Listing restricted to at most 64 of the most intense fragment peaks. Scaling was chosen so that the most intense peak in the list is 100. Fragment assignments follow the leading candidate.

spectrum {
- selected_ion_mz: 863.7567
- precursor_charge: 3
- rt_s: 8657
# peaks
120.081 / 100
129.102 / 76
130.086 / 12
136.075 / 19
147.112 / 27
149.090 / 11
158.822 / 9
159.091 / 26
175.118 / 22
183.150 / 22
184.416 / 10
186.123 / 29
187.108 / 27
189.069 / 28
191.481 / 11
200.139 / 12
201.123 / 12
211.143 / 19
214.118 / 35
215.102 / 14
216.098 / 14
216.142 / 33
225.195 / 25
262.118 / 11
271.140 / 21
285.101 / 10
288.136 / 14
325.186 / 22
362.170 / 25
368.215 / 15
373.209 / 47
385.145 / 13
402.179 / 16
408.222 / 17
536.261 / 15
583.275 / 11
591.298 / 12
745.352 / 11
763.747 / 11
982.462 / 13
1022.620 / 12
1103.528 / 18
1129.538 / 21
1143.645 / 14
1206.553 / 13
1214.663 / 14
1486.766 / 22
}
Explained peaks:
147.112 → y1 +K
373.209 → y3 +PE
187.108 → y3 2+
536.261 → y4 +Y
1103.528 → y9
189.069 → b2 +MG
288.136 → b3 +V
402.179 → b4 +N
1486.766 → b13
129.102 → y1-H2O
130.086 → y1-NH3
271.140 → int. GVN
325.186 → int. PLN
120.081 → imm. F
136.075 → imm. Y
159.091 → imm. W
First choice: MGVNVWPLNTVQFSNHTQYPEK
Assignment confidence: fairly confident, 90%
Modified residues: none
Chemical formula: C117H173N31O34S
Precursor error: +0.0 ppm
Intensity explained: 49%
Bond coverage: 7 of 21
From protein: Pyridoxal kinase PdxY (pdxY, Q51892)
Residues: 28-49
Precursor neutral mass: 2588.248 Da
Residues the ladder does not order: M1-G2, V5-F13, S14-Q18, P20-E21

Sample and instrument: Species in the dataset: Candida albicans and Proteus mirabilis HI4320. Sample conditions: strain: HI4320; medium: KBM cell culture medium; treatment: none (unconditioned medium); time: 5 h. Protein digestion was performed with trypsin. The experiment used Q Exactive HF as its mass spectrometer.